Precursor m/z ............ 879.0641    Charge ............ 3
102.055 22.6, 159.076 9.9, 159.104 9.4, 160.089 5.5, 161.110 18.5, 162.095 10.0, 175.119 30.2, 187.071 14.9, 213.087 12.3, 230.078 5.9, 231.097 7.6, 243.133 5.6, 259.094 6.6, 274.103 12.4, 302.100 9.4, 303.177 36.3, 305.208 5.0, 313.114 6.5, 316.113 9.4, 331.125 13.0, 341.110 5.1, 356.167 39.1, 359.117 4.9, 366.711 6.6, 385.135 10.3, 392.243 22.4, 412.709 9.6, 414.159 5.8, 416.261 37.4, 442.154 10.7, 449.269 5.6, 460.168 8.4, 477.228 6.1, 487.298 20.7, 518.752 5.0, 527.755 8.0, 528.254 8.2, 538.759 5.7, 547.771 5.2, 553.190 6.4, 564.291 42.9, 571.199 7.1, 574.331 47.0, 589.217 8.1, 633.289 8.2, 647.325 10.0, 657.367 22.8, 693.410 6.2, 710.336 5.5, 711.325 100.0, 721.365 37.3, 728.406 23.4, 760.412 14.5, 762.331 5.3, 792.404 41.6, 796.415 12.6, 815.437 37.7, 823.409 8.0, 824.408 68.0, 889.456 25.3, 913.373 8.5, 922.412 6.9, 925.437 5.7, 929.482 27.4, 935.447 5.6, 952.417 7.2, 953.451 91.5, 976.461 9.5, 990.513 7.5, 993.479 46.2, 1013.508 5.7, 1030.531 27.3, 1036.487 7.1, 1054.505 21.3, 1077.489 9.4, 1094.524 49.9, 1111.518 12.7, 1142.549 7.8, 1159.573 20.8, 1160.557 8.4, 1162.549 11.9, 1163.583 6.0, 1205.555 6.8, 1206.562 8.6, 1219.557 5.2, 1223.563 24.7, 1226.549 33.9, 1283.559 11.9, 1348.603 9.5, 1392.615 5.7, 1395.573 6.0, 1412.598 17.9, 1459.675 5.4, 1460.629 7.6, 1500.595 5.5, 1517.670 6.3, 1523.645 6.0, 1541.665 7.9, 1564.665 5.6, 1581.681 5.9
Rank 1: (itraq8)-SGDM(ox)IETGDGEETNSAM(ox)SALQR
ID confidence: firm, 99%
Also possible: -
Formula: C96[13C]7H171N30[15N]O45S2 | Theoretical neutral mass: 2634.1692 Da | Protein's organism: Phaeodactylum tricornutum
Fragment assignments:
102.06: immonium E
159.08: internal TG
175.12: y1
187.07: internal GE
213.09: internal ET-H2O
230.08: internal GDG
231.10: internal ET
243.13: internal IE
259.09: internal EE
274.10: internal TGD
302.10: internal DGE
303.18: y2
316.11: internal GEE
331.13: internal TGDG
359.12: internal GDGE
392.24: b1
416.26: y3
449.27: b2
487.30: y4
538.76: y10-H2O++
547.77: y10++
564.29: b3
574.33: y5
647.33: b4-CH4SO
657.37: y6-CH4SO
711.33: b4
721.37: y6
728.41: y7-CH4SO
760.41: b5-CH4SO
792.40: y7
796.42: a5
815.44: y8-CH4SO
824.41: b5
889.46: b6-CH4SO
929.48: y9-CH4SO
935.45: b6-H2O
953.45: b6
976.46: y9-NH3
993.48: y9
1030.53: y10-CH4SO
1036.49: b7-H2O
1054.51: b7
1077.49: y10-NH3
1094.52: y10
1111.52: b8
1159.57: y11-CH4SO
1162.55: b9-CH4SO
1205.56: y11-H2O
1206.56: y11-H2O iso1
1223.56: y11
1226.55: b9
1283.56: b10
1392.62: y13-NH3
1412.60: b11
1523.65: b12-H2O
1541.67: b12
1564.67: y15-NH3
1581.68: y15

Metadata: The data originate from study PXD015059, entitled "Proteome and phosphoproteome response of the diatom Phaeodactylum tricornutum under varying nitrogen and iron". The sample was prepared from Phaeodactylum tricornutum. Sample conditions: material: cells. Protease for the digest: trypsin. Mass spectrometer used: LTQ Orbitrap Velos.